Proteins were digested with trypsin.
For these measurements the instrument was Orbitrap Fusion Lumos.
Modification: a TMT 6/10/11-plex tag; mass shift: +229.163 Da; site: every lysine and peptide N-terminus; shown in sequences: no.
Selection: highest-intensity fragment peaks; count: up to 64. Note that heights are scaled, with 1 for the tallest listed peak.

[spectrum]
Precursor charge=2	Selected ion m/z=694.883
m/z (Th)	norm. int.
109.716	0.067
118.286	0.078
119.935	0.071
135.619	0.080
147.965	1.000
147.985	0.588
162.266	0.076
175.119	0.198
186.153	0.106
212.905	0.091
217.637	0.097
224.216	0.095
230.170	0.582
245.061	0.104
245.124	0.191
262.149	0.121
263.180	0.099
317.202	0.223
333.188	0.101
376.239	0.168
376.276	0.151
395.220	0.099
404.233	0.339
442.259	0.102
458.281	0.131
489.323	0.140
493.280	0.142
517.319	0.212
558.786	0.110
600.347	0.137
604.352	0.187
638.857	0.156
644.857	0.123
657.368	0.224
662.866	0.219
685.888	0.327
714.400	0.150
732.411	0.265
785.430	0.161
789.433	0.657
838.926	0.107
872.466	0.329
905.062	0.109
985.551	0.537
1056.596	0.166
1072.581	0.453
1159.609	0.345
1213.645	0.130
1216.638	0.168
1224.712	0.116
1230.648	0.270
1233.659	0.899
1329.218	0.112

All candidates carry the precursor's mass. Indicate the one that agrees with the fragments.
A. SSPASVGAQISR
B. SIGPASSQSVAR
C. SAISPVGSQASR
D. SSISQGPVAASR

D = SSISQGPVAASR.

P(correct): 0.90
Interpreted peaks:
ion	m/z
y1	175.119
whole tag	230.170
y2-17	245.124
y2	262.149
b1	317.202
y3	333.188
a2	376.239
b2	404.233
a3	489.323
y10^2	493.280
b3	517.319
y6	600.347
b4	604.352
y7	657.368
prec-18^2	685.888
b5-18	714.400
b5	732.411
y8	785.430
b6	789.433
y9	872.466
b8	985.551
b9	1056.596
y11	1072.581